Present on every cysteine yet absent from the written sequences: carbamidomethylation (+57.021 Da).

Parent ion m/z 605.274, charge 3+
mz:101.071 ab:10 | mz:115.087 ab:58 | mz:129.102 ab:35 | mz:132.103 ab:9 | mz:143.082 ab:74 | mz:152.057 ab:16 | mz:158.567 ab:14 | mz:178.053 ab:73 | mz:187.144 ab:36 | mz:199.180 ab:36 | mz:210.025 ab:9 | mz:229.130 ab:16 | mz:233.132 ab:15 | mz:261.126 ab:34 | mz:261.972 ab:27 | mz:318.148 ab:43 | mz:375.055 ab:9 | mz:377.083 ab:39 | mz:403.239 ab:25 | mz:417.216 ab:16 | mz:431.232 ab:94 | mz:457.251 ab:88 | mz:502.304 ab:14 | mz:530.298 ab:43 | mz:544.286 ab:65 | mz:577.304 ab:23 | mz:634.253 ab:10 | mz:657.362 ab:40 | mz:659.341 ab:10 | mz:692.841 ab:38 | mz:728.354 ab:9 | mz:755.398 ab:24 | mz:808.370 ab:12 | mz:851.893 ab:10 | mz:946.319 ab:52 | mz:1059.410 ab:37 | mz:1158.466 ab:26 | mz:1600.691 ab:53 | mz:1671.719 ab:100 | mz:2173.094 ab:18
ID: NQFDEINDAYFFYK - low, 60% / other - low, 40%
Measured neutral mass: 1812.800 Da
Ion assignments: 457.25 [y3], 229.13 [y3++], 634.25 [b5], 129.10 [y1-H2O], 101.07 [imm(Q)]

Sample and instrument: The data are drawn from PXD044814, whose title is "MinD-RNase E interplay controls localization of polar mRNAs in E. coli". Sample origin: Escherichia coli. Sample conditions: strain: chi1488 (minicell-producing); material: minicells (cell poles); extract: anti-GFP pull-down of MS2-GFP-bound RNA, on-bead tryptic digest. The proteins were cleaved with trypsin. Instrument: Q Exactive Plus. Multiply charged fragments may be listed at their singly charged m/z, since the data were charge-deconvoluted.